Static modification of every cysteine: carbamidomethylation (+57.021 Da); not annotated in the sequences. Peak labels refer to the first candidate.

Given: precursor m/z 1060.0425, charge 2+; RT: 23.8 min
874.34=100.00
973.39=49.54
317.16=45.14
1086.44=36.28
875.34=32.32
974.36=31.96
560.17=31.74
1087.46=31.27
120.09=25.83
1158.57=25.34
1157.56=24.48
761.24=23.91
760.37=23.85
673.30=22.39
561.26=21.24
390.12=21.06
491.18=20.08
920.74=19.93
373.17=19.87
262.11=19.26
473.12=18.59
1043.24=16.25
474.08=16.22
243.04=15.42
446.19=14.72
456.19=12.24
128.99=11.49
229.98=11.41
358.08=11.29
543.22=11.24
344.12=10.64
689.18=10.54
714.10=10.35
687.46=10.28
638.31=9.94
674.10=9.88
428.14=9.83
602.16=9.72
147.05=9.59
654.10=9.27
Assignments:
- 128.99: y(1)-18
- 147.05: y(1)
- 243.04: y(2)-17
- 262.11: b(2)
- 317.16: y(3)
- 373.17: b(3)-17
- 390.12: b(3)
- 428.14: y(4)-18
- 446.19: y(4)
- 473.12: b(4)-18
- 491.18: b(4)
- 543.22: y(5)-17
- 560.17: y(5)
- 602.16: b(5)-17
- 673.30: y(6)
- 674.10: y(6) 13C
- 689.18: b(6)-17
- 760.37: y(7)
- 874.34: y(8)
- 875.34: y(8) 13C
- 973.39: y(9)
- 974.36: y(9) 13C
- 1086.44: y(10)
- 1087.46: y(10) 13C
- 1157.56: y(11)
Call: FNQTQSQQALVNSINEGIK
Probability correct: 99%
PTMs: none
Molecular formula: C90H147N27O32
Theoretical neutral mass: 2118.0705 Da
Precursor error: -0.0 ppm
Explained intensity: 73%
Organism: Drosophila melanogaster
Neutral mass: 2118.070 Da

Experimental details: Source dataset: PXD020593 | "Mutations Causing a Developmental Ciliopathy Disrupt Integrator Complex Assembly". The study covers Drosophila melanogaster and Homo sapiens. Recorded for this sample: strain: S2. Peptides were generated by digestion with trypsin. Instrument of acquisition: Orbitrap Fusion. Fragment m/z values are accurate only to about 0.5.